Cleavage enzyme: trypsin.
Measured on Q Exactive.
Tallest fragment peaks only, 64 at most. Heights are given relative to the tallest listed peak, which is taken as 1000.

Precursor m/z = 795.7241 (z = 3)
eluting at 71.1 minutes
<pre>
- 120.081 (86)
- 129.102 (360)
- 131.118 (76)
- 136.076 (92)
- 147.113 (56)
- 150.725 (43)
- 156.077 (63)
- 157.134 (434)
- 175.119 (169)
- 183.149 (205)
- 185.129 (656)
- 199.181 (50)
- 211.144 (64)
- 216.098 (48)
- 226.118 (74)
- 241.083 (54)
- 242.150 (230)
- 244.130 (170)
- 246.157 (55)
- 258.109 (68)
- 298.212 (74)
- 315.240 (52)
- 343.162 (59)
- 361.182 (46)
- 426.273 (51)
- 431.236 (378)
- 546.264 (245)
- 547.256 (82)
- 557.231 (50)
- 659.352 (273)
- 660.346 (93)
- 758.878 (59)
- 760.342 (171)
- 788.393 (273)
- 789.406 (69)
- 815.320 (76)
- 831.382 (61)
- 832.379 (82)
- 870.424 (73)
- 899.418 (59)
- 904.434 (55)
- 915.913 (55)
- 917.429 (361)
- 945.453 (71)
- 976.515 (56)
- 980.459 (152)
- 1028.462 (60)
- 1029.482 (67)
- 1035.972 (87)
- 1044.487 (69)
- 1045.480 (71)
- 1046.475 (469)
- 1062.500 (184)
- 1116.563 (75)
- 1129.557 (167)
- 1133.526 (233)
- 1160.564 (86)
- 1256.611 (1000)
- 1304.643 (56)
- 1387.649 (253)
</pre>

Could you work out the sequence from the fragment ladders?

From precursor m/z 795.7241 and charge 3+, the neutral mass comes to 2384.150 Da.

y ladder (C-terminus first), start = water + proton (19.018):
y1 175.119: +156.101 = R
y3 431.236: +256.117 = perhaps Q + Q
y4 546.264: +115.028 = D
y5 659.352: +113.088 = L/I
y6 788.393: +129.041 = E
y7 917.429: +129.036 = E
y8 1046.475: +129.046 = E
y10 1256.611: +210.136 = a mass that would fit L/I + P
y11 1387.649: +131.038 = M
From the last y ion to the whole peptide (MH+): 997.51 = residues left unassigned

b fragments, read from the N-terminus, starting with one proton (1.007):
b2 185.129: +184.122 = a mass that would fit A + L/I
b3 298.212: +113.083 = L/I
b4 426.273: +128.061 = Q
b 870.424: +444.151 = residues left unassigned
b 1129.557: +259.133 = a mass that would fit K + M

From b 870.424, y 1387.649 and the neutral mass: 128.09 = K

Result: <184.122>LQ<444.151>KM<210.136>EEELD<256.117>R, incomplete where a mass is shown. Each L may be isoleucine.

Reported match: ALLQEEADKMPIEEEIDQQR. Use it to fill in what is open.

AL accounts for the 184.122 gap (calc. 184.121).
EEAD accounts for the 444.151 gap (calc. 444.149).
PI accounts for the 210.136 gap (calc. 210.137).
QQ accounts for the 256.117 gap (calc. 256.117).
Peptide mass: 2384.153 Da (calculated).

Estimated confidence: confident
Peak annotations:
a2 157.134
y1 175.119
int PI-CO 183.149
b2 185.129
int PI 211.144
int LQ 242.150
int DK 244.130
int QE 258.109
b3 298.212
b4 426.273
y3 431.236
y4 546.264
y5 659.352
y6 788.393
b8 870.424
y7-H2O 899.418
y7 917.429
y16++ 980.459
y8-H2O 1028.462
y17-NH3++ 1035.972
y17++ 1044.487
y8 1046.475
b10 1129.557
y10 1256.611
y11 1387.649